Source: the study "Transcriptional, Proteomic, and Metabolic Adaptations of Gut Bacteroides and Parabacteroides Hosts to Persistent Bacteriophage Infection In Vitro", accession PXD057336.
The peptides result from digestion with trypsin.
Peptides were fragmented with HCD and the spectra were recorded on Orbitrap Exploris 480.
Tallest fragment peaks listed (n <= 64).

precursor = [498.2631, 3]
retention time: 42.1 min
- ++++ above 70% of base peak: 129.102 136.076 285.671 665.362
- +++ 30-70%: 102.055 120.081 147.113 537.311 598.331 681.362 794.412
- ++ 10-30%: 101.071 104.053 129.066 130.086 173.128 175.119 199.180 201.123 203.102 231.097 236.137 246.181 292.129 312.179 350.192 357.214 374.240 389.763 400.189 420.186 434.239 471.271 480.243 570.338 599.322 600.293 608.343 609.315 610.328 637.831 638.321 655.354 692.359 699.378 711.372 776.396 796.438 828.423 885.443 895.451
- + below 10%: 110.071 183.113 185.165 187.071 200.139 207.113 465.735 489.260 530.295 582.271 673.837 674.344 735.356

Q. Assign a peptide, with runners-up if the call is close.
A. AGDRVVTEGAYQVK (very high)

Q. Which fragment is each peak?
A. a2 101.071 | imm E 102.055 | b2 129.066 | y1-18 129.102 | y1-17 130.086 | imm Y 136.076 | y1 147.113 | int VT-28 173.128 | int VT-18 183.113 | int EG 187.071 | int VT 201.123 | int TE-28 203.102 | int TE 231.097 | y2 246.181 | int YQ 292.129 | b7(2+) 350.192 | y3-17 357.214 | y3 374.240 | int GAYQ 420.186 | a6 570.338 | b6 598.331 | y5 608.343 | y6 665.362 | b13(2+) 673.837 | y12-17(2+) 674.344 | b7-18 681.362 | b7 699.378 | y13(2+) 711.372 | y7-18 776.396 | y7 794.412 | b8 828.423 | b9 885.443 | y8 895.451

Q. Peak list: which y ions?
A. y1, y2, y3, y5, y6, y7, y8 and y13.

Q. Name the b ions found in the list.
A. b2, b6, b7, b8, b9 and b13.

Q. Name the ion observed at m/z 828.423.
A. Peak at m/z 828.423, assigned b8: the first 8 residues (AGDRVVTE), charge 1+.